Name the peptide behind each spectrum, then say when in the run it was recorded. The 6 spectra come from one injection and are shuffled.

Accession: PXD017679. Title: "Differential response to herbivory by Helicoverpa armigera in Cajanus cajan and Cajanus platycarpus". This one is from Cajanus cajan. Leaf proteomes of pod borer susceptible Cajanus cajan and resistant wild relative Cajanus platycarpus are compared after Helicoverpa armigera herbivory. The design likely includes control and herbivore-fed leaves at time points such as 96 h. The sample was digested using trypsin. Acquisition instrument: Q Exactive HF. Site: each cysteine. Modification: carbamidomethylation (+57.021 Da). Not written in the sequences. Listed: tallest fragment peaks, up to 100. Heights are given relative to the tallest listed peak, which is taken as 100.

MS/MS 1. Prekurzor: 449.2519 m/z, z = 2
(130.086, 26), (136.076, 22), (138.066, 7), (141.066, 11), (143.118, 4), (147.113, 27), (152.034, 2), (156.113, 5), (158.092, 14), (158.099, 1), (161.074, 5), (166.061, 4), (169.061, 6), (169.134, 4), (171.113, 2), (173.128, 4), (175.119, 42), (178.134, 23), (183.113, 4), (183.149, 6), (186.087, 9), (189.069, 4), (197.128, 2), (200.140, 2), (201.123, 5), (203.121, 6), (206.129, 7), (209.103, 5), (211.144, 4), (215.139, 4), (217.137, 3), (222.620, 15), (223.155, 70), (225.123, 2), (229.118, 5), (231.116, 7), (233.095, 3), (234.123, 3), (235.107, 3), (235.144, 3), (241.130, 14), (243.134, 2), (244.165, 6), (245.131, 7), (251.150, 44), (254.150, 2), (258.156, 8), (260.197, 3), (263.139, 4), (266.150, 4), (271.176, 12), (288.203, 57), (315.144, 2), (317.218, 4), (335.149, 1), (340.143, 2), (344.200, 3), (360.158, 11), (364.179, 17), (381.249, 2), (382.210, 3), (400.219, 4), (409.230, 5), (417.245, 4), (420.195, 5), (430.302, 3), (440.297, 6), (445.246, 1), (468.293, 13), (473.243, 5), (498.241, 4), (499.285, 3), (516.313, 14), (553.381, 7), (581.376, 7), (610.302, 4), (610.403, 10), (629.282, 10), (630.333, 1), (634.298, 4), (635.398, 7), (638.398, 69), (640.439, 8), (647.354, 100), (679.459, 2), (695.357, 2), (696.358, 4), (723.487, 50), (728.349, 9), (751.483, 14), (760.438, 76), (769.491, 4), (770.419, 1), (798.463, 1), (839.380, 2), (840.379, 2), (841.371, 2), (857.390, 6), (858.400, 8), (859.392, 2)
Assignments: 175.119 [y1 +R], 288.203 [y2 +I], 417.245 [y3 +E], 516.313 [y4 +V], 647.354 [y5 +M], 760.438 [y6 +L], 251.150 [b2 +HL], 610.302 [b5 +MVE], 158.092 [y1-NH3], 271.176 [y2-NH3], 400.219 [y3-NH3], 499.285 [y4-NH3], 630.333 [y5-NH3], 364.179 [b3-H2O], 223.155 [a2], 201.123 [VE-CO internal], 203.121 [MV-CO internal], 215.139 [EI-CO internal], 217.137 [LM-CO internal], 225.123 [EI-H2O internal], 229.118 [VE internal], 231.116 [MV internal], 243.134 [EI internal], 245.131 [LM internal], 344.200 [LMV internal], 360.158 [MVE internal], 473.243 [LMVE internal]
Interpretation: HLMVEIR
Assignment confidence: 0.99
Recorded at 46.7 min

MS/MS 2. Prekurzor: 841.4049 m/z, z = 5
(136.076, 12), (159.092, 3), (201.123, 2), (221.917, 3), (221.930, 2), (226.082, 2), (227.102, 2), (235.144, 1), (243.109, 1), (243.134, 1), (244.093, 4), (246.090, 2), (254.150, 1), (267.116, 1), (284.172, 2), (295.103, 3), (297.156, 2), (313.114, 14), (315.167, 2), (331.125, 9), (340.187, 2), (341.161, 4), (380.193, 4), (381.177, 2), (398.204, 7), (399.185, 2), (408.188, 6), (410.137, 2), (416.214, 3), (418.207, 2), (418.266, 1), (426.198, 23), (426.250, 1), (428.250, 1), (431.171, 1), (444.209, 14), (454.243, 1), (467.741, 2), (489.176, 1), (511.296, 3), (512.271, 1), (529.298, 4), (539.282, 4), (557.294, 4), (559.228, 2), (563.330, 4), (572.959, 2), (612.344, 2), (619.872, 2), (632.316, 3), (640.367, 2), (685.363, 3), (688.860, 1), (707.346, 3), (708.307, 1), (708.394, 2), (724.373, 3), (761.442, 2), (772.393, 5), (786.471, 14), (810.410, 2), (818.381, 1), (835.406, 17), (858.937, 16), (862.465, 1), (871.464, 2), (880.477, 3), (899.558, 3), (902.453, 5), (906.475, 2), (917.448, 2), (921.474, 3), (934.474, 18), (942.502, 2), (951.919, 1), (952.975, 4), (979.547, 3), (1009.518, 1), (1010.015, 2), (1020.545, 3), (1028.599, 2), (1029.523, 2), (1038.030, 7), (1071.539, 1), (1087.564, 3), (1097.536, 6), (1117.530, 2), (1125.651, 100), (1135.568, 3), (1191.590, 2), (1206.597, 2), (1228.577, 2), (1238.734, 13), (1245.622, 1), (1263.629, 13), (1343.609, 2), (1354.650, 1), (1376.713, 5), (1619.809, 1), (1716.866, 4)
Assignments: 284.172 [y2 +HK], 511.296 [y4 +NL], 761.442 [y6 +HL], 921.474 [y7 +C], 1020.545 [y8 +V], 1135.568 [y9 +D], 1206.597 [y10 +A], 1263.629 [y11 +G], 632.316 [y11 2+], 1376.713 [y12 +I], 688.860 [y12 2+], 1619.809 [y14 +GW], 810.410 [y14 2+], 1716.866 [y15 +P], 858.937 [y15 2+], 572.959 [y15 3+], 902.453 [y16 2+ +S], 952.975 [y17 2+ +T], 1009.518 [y18 2+ +L], 1038.030 [y19 2+ +G], 1087.564 [y20 2+ +V], 297.156 [b5 2+], 707.346 [b7 +GG], 835.406 [b8 +Q], 418.207 [b8 2+], 934.474 [b9 +V], 467.741 [b9 2+], 1097.536 [b10 +Y], 1228.577 [b11 +M], 1343.609 [b12 +D], 1245.622 [y11-H2O], 1029.523 [y19-NH3 2+], 818.381 [b8-NH3], 917.448 [b9-NH3], 906.475 [a9], 243.109 [GGQ internal], 244.093 [DGA internal], 341.161 [PGW internal], 410.137 [YMD internal], 431.171 [ANMN internal], 454.243 [PGWI internal], 136.076 [Y immonium], 159.092 [W immonium], 1010.015 [y18 2+ iso1]
Interpretation: IIHDNGGQVYMDGANMNAQVGLTSPGWIGADVCHLNLHK
Assignment confidence: 0.99
Recorded at 88.7 min

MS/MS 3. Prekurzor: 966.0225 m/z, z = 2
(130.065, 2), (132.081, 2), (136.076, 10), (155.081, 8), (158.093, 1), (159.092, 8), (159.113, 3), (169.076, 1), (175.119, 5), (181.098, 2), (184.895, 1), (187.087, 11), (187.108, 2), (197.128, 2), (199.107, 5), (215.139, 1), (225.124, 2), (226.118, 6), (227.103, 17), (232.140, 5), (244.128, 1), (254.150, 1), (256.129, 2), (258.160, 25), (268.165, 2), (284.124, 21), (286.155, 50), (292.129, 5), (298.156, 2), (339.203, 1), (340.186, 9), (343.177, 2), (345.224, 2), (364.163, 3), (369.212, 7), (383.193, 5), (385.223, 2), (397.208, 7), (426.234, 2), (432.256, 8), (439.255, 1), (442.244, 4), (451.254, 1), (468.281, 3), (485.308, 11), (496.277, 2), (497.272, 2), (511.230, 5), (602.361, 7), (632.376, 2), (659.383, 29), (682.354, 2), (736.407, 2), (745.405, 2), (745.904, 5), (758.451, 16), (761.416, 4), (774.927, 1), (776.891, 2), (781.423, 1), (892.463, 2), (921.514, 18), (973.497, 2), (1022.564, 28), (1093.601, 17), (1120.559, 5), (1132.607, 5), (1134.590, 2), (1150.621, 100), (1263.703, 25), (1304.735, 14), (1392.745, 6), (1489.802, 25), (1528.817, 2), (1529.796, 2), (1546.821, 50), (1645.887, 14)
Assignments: 175.119 [y1 +R], 232.140 [y2 +G], 345.224 [y3 +L], 432.256 [y4 +S], 602.361 [y6 +GL], 659.383 [y7 +G], 758.451 [y8 +V], 921.514 [y9 +Y], 1022.564 [y10 +T], 1093.601 [y11 +A], 1150.621 [y12 +G], 1263.703 [y13 +I], 1392.745 [y14 +E], 1489.802 [y15 +P], 745.405 [y15 2+], 1546.821 [y16 +G], 1645.887 [y17 +V], 286.155 [b2 +VW], 385.223 [b3 +V], 442.244 [b4 +G], 781.423 [b7 +PEI], 158.093 [y1-NH3], 1132.607 [y12-H2O], 1528.817 [y16-H2O], 1529.796 [y16-NH3], 258.160 [a2], 155.081 [GP internal], 199.107 [PE-CO internal], 227.103 [PE internal], 254.150 [VGP internal], 284.124 [GPE internal], 340.186 [PEI internal], 343.177 [WVG internal], 383.193 [VGPE internal], 397.208 [GPEI internal], 136.076 [Y immonium], 159.092 [W immonium]
Interpretation: VWVGPEIGATYVGGLSLGR
Assignment confidence: 0.99
Recorded at 100.7 min

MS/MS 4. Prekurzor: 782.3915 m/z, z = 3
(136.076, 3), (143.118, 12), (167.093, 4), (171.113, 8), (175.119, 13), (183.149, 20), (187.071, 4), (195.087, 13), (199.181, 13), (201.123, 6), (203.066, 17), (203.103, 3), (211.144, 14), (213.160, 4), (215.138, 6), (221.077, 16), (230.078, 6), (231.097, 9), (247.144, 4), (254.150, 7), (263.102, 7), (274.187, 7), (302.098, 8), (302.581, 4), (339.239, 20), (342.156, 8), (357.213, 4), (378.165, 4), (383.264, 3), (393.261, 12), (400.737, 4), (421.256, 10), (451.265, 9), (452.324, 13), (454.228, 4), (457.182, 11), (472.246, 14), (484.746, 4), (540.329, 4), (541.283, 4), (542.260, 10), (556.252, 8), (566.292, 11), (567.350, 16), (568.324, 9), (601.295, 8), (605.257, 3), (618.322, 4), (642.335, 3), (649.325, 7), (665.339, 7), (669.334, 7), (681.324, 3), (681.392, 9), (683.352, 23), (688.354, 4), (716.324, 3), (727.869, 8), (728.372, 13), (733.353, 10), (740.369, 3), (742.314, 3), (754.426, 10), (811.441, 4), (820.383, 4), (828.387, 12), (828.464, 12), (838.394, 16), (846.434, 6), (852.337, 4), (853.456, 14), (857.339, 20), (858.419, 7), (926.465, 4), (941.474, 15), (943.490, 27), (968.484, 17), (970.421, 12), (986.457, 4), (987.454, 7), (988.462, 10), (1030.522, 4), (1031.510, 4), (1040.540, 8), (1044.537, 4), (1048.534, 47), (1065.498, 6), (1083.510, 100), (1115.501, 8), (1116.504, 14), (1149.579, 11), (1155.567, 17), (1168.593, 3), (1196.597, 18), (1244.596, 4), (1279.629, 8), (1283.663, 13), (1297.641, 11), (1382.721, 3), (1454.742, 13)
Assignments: 221.077 [y2 +DS], 838.394 [y7], 1048.534 [y9 +PI], 1149.579 [y10 +T], 421.256 [b4], 568.324 [b5 +F], 683.352 [b6 +D], 853.456 [b8 +VA], 968.484 [b9 +D], 484.746 [b9 2+], 1083.510 [b10 +D], 542.260 [b10 2+], 1196.597 [b11 +I], 1297.641 [b12 +T], 649.325 [b12 2+], 203.066 [y2-H2O], 820.383 [y7-H2O], 1030.522 [y9-H2O], 566.292 [y10-H2O 2+], 665.339 [b6-H2O], 1065.498 [b10-H2O], 1279.629 [b12-H2O], 199.181 [a2], 393.261 [a4], 540.329 [a5], 1168.593 [a11], 302.098 [ADD internal], 339.239 [PIK internal], 342.156 [GHF internal], 357.213 [KID internal], 452.324 [PIKI internal], 457.182 [GHFD internal], 567.350 [PIKID internal], 681.392 [PIKIDN internal]
Interpretation: LIGHFDVADDITPIKIDNFDS
Assignment confidence: 0.99
Probably co-isolated: SKGDGDYELVKDVIFDDYLR (3+), giving 175.119 [y1], 451.265 [y3], 681.324 [y5], 828.387 [y6], 852.337 [b8], 941.474 [y7], 1040.540 [y8], 1155.567 [y9], 1283.663 [y10]
Recorded at 98.0 min

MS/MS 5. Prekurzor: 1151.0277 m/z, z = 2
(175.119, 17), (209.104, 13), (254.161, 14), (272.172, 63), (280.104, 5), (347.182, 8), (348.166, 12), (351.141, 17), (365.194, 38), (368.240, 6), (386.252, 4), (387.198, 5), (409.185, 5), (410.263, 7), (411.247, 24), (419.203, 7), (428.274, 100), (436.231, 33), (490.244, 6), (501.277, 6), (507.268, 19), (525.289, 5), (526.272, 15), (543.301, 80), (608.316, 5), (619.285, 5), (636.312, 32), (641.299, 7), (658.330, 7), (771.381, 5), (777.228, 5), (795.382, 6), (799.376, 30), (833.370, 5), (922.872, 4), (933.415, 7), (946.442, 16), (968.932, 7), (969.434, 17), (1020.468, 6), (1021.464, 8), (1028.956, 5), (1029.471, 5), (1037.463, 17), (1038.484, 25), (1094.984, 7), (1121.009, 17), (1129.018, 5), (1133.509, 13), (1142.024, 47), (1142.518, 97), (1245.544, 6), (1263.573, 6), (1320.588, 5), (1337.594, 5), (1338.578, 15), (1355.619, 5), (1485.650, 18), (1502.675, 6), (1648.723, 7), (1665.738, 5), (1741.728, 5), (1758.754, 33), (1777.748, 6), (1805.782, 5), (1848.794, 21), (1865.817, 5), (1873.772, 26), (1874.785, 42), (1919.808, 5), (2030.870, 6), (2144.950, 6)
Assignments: 175.119 [y1 +R], 272.172 [y2 +P], 428.274 [y3 +R], 543.301 [y4 +D], 658.330 [y5 +D], 795.382 [y6 +H], 1038.484 [y8 +GW], 1355.619 [y11 +TSE], 1502.675 [y12 +F], 1665.738 [y13 +Y], 833.370 [y13 2+], 1865.817 [y15 +AE], 933.415 [y15 2+], 968.932 [y16 2+ +A], 1037.463 [y17 2+ +H], 365.194 [b3 +LNH], 436.231 [b4 +A], 507.268 [b5 +A], 636.312 [b6 +E], 799.376 [b7 +Y], 946.442 [b8 +F], 1263.573 [b11 +TSE], 1320.588 [b12 +G], 1758.754 [b15 +WHD], 1873.772 [b16 +D], 254.161 [y2-H2O], 410.263 [y3-H2O], 411.247 [y3-NH3], 525.289 [y4-H2O], 526.272 [y4-NH3], 641.299 [y5-NH3], 1020.468 [y8-H2O], 1021.464 [y8-NH3], 1337.594 [y11-H2O], 1338.578 [y11-NH3], 1485.650 [y12-NH3], 1648.723 [y13-NH3], 1777.748 [y14-NH3], 1848.794 [y15-NH3], 1028.956 [y17-NH3 2+], 347.182 [b3-H2O], 348.166 [b3-NH3], 419.203 [b4-NH3], 490.244 [b5-NH3], 619.285 [b6-NH3], 1029.471 [b9-H2O], 1245.544 [b11-H2O], 1741.728 [b15-NH3], 608.316 [a6], 771.381 [a7], 1142.024 [prec-H2O 2+], 1142.518 [prec-NH3 2+], 209.104 [HA internal], 409.185 [HAAE internal], 969.434 [y16 2+ iso1], 1874.785 [b16 iso1]
Interpretation: LNHAAEYFTSEGWHDDRPR
Assignment confidence: 0.95
Recorded at 52.1 min

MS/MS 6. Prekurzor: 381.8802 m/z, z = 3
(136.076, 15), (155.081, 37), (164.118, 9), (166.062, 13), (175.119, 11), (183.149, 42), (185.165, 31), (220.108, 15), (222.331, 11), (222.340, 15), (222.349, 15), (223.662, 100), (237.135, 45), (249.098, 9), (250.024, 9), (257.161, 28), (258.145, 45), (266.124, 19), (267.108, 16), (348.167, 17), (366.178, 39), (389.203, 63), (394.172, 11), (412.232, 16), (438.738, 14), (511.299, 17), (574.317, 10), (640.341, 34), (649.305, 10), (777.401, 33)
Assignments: 412.232 [y3 +HQK], 511.299 [y4 +V], 640.341 [y5 +E], 777.401 [y6 +H], 389.203 [y6 2+], 438.738 [y7 2+ +V], 155.081 [b2 +GP], 257.161 [y2-H2O], 258.145 [y2-NH3], 348.167 [VHE-H2O internal], 366.178 [VHE internal]
Interpretation: GPIVHEVHQK
Assignment confidence: 0.99
Recorded at 19.5 min